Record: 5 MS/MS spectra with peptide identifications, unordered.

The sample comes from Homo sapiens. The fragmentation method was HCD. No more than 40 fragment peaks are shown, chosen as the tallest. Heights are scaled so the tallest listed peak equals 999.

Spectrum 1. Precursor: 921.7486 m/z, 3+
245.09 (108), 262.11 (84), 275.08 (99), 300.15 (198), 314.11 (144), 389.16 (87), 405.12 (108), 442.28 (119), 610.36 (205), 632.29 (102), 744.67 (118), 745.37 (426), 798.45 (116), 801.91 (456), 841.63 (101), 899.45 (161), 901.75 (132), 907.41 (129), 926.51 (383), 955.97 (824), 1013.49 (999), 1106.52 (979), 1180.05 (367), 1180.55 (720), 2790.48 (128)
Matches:
#1 [Carbamyl]-SGGC[Carbamidomethyl]FWDNGHLYREDQTSPAPGLR, very likely, 90%
Taxon: Homo sapiens
Annotation:
b3+	245.09
GGC[Carbamidomethyl] internal	275.08
b4+	405.12
y4+	442.28
y6+	610.36
y13++	745.37
y8+	798.45
y14++	801.91
y9+	926.51
y17++	955.97
y18++	1013.49
y19++	1106.52
y20++	1180.05
y20++ isotope	1180.55

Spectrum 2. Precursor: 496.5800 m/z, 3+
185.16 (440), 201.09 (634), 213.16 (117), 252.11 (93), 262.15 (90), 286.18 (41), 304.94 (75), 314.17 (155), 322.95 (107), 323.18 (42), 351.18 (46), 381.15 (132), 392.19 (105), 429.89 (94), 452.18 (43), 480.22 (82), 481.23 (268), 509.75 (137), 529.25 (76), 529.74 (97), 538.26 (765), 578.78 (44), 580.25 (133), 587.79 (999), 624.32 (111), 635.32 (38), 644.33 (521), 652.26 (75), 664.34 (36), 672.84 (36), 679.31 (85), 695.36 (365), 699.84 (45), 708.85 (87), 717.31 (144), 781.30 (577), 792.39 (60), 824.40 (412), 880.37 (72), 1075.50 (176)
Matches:
#1 AEIVGGHEAQPHSR, very likely, 90%
Taxon: Homo sapiens
Annotation:
IV-CO internal	185.16
b2+	201.09
IV internal	213.16
GGH internal	252.11
y2+	262.15
a3+	286.18
b3+	314.17
VGGH internal	351.18
GGHE internal	381.15
y11+++	392.19
y12+++	429.89
y8++	481.23
y9++	509.75
y10-H2O++	529.25
y10-NH3++	529.74
y10++	538.26
y11-H2O++	578.78
y11++	587.79
y5+	624.32
y12-H2O++	635.32
y12++	644.33
b7+	664.34
y6+	695.36
y13-H2O++	699.84
y13++	708.85
y7+	824.40
y10+	1075.50

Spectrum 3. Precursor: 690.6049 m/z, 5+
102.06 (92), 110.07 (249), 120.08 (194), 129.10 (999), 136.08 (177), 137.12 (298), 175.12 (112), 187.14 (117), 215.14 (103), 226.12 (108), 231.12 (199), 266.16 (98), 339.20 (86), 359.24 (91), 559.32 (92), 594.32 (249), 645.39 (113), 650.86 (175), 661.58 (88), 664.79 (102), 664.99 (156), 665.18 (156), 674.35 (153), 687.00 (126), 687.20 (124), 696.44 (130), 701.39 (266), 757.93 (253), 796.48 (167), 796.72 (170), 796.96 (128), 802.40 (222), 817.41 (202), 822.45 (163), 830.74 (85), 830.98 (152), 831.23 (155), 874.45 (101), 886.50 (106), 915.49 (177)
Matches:
#1 KHTLSKKELKELIQKELTIGSKLQDAEIAR selected as M+1, very likely, 85%
Taxon: Homo sapiens
Annotation:
immonium E	102.06
immonium H	110.07
y1+	175.12
b2+	266.16
y3+	359.24
y5+	559.32
y11++	594.32
b16+++	645.39
y12++	650.86
y29^5	664.79
y29^5 isotope	664.99
y29^5 2nd isotope	665.18
y6+	674.35
precursor-NH3^5	687.00
precursor-NH3^5 isotope	687.20
y13++	701.39
y14++	757.93
y7+	802.40
y15++	822.45
y16++	886.50
y8+	915.49

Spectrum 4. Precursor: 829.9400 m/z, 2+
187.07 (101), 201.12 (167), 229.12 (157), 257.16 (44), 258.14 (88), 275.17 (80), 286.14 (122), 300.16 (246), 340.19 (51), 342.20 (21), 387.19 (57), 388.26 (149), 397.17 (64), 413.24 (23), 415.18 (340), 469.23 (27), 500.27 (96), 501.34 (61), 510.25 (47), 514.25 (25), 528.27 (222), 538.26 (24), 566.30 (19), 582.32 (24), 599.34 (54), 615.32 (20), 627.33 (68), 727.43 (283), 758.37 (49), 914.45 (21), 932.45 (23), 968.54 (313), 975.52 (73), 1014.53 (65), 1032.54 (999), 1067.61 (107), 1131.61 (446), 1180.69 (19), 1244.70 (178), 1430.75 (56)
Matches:
#1 DLGELVGM[Oxidation]TPEIIQK, near certain, 99%
Taxon: Homo sapiens
Annotation:
GE internal	187.07
a2+	201.12
b2+	229.12
y2-H2O+	257.16
a3+	258.14
y2+	275.17
b3+	286.14
LGE internal	300.16
PEI internal	340.19
ELV internal	342.20
a4+	387.19
y3+	388.26
b4-H2O+	397.17
LGEL internal	413.24
b4+	415.18
a5+	500.27
y4+	501.34
b5-H2O+	510.25
b5+	528.27
y10++	566.30
a6+	599.34
b6+	627.33
y6+	727.43
b9+	932.45
y9-CH4SO+	968.54
y8+	975.52
y9-H2O+	1014.53
y9+	1032.54
y10+	1131.61
y11-CH4SO+	1180.69
y11+	1244.70
y13+	1430.75

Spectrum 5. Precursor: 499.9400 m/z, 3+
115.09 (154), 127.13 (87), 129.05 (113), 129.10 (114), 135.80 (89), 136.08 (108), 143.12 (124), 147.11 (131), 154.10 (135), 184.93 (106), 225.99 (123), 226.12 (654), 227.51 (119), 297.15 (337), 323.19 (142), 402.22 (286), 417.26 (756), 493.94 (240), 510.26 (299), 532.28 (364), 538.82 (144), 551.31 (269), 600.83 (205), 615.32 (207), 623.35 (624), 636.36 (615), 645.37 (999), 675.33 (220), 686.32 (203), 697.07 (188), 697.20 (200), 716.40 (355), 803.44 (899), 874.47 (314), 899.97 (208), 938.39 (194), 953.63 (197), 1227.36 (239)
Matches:
#1 PQAVGGLASALDNRK selected as M+1, very likely, 90%
Taxon: Homo sapiens
Annotation:
y1-H2O+	129.10
y1+	147.11
b2+	226.12
b3+	297.15
y5++	323.19
y7++	402.22
y3+	417.26
precursor-NH3+++	493.94
b6+	510.26
y4+	532.28
y11++	551.31
y12++	600.83
b7+	623.35
y13++	636.36
y5+	645.37
y6+	716.40
y7+	803.44
y8+	874.47